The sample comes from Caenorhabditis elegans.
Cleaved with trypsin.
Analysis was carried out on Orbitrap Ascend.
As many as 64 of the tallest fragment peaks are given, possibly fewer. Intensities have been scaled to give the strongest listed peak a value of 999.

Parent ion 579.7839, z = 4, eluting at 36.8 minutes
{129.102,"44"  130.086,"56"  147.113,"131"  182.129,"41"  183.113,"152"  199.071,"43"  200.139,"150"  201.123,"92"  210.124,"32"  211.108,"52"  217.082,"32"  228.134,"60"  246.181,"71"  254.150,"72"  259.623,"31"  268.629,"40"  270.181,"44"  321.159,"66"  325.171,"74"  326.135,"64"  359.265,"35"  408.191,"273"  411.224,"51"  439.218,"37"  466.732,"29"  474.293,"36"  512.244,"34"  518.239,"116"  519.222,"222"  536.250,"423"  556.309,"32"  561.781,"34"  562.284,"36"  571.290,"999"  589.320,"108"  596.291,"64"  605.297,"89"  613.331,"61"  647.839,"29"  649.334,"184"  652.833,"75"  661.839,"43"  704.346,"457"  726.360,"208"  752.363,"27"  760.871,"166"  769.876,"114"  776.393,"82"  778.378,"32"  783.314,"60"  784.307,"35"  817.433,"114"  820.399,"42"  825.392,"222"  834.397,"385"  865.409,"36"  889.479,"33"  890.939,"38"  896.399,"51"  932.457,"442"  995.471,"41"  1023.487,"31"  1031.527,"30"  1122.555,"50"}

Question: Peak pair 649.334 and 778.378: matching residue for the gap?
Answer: That is a gap of 129.044, so it matches glutamate (E) (residue mass 129.043).

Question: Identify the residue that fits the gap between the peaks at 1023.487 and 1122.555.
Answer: For a gap of 99.068, the match is valine (V), with residue mass 99.068.

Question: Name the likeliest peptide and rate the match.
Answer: GTIANDKGEHVSIESEIQSC[Propionamide]K - very likely

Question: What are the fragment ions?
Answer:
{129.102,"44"[y1-H2O]  130.086,"56"[y1-NH3]  147.113,"131"[y1]  182.129,"41"[unassigned]  183.113,"152"[internal SI-H2O]  199.071,"43"[internal ES-H2O]  200.139,"150"[unassigned]  201.123,"92"[internal SI]  210.124,"32"[unassigned]  211.108,"52"[unassigned]  217.082,"32"[internal ES]  228.134,"60"[unassigned]  246.181,"71"[unassigned]  254.150,"72"[b3-H2O]  259.623,"31"[y4-H2O 2+]  268.629,"40"[y4 2+]  270.181,"44"[unassigned]  321.159,"66"[y2]  325.171,"74"[y5 2+]  326.135,"64"[unassigned]  359.265,"35"[unassigned]  408.191,"273"[y3]  411.224,"51"[unassigned]  439.218,"37"[unassigned]  466.732,"29"[unassigned]  474.293,"36"[unassigned]  512.244,"34"[b10 2+]  518.239,"116"[y4-H2O]  519.222,"222"[y4-NH3]  536.250,"423"[y4]  556.309,"32"[unassigned]  561.781,"34"[b11 2+]  562.284,"36"[b11 2+ isotope]  571.290,"999"[unassigned]  589.320,"108"[unassigned]  596.291,"64"[b12-H2O 2+]  605.297,"89"[b12 2+]  613.331,"61"[unassigned]  647.839,"29"[unassigned]  649.334,"184"[y5]  652.833,"75"[b13-H2O 2+]  661.839,"43"[b13 2+]  704.346,"457"[unassigned]  726.360,"208"[b14 2+]  752.363,"27"[unassigned]  760.871,"166"[b15-H2O 2+]  769.876,"114"[b15 2+]  776.393,"82"[unassigned]  778.378,"32"[y6]  783.314,"60"[unassigned]  784.307,"35"[unassigned]  817.433,"114"[unassigned]  820.399,"42"[unassigned]  825.392,"222"[b16-H2O 2+]  834.397,"385"[b16 2+]  865.409,"36"[y7]  889.479,"33"[unassigned]  890.939,"38"[b17 2+]  896.399,"51"[unassigned]  932.457,"442"[unassigned]  995.471,"41"[unassigned]  1023.487,"31"[b10]  1031.527,"30"[unassigned]  1122.555,"50"[b11]}

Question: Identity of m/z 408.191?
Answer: The signal at m/z 408.191 corresponds to y3, namely the last 3 residues (SCK), charge 1+.

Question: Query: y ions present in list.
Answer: y1, y2, y3, y4, y5, y6 and y7.

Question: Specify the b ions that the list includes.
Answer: b10, b11, b12, b13, b14, b15, b16 and b17.

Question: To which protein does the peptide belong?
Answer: Mitotic chromosome and X-chromosome-associated protein mix-1 (mix-1, Q09591), residues 385 to 405.